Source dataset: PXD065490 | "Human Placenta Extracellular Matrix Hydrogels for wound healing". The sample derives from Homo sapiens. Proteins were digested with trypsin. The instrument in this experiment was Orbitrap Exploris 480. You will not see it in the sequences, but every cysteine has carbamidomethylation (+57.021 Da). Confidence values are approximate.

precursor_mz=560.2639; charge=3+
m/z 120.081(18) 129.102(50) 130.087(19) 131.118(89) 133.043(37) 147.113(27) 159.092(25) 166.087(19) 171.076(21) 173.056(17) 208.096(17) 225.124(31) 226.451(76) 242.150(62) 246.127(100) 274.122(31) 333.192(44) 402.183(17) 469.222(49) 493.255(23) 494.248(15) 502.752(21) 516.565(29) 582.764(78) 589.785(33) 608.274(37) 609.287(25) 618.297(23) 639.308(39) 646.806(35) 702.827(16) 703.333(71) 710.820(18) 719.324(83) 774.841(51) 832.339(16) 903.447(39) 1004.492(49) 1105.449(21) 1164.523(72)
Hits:
#1 LQCICTGNGRGEWK (99%)
Modifications: only the fixed ones
Chemical formula: C69H111N23O22S2
Monoisotopic mass: 1677.7715 Da
Error: -1.0 ppm
Bond coverage: 8 of 13
Interpreted peaks: y1-18 (129.102), y1-17 (130.087), Imm-C(cam) (133.043), y1 (147.113), Imm-W (159.092), b2-17 (225.124), b2 (242.150), CI-28 internal (246.127), CI internal (274.122), y2 (333.192), b3 (402.183), y9(2+) (502.752), y10(2+) (582.764), b11(2+) (609.287), y11(2+) (639.308), y12(2+) (719.324), y13-17(2+) (774.841), y8 (903.447), y9 (1004.492), y10 (1164.523)